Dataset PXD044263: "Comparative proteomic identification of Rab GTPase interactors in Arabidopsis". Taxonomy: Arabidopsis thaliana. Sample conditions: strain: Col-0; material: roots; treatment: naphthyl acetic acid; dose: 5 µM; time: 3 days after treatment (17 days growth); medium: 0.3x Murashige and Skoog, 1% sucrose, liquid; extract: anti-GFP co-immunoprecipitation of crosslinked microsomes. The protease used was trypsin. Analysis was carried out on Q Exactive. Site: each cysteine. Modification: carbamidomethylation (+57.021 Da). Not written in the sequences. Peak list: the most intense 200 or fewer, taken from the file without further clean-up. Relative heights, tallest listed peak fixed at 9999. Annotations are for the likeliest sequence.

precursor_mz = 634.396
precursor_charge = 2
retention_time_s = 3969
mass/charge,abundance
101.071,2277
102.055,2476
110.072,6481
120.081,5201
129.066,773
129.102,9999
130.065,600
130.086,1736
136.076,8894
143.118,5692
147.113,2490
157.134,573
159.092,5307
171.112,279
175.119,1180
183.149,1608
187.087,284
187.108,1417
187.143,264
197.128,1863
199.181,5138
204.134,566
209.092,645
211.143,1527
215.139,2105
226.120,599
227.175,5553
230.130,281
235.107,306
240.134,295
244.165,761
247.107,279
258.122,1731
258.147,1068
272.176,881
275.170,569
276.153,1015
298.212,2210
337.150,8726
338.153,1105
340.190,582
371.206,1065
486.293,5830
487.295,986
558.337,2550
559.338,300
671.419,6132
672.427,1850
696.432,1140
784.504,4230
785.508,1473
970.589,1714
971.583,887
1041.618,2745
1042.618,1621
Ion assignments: 129.102 = y1-H2O, 130.086 = y1-NH3, 147.113 = y1, 159.092 = imm. W, 199.181 = a2, 227.175 = b2, 244.165 = y2, 298.212 = b3, 371.206 = internal LAW, 558.337 = y5, 559.338 = y5 13C, 671.419 = y6, 672.427 = y6 13C, 784.504 = y7, 785.508 = y7 13C, 970.589 = y8, 1041.618 = y9, 1042.618 = y9 13C
ID: ILAWIISARPK
ID confidence: very strong, 99%
PTMs: none
Formula: C61H102N16O13
Theoretical neutral mass: 1266.7812 Da
Cleavages seen: 7 of 10
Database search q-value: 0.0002
Order not shown by the fragments: S7-R9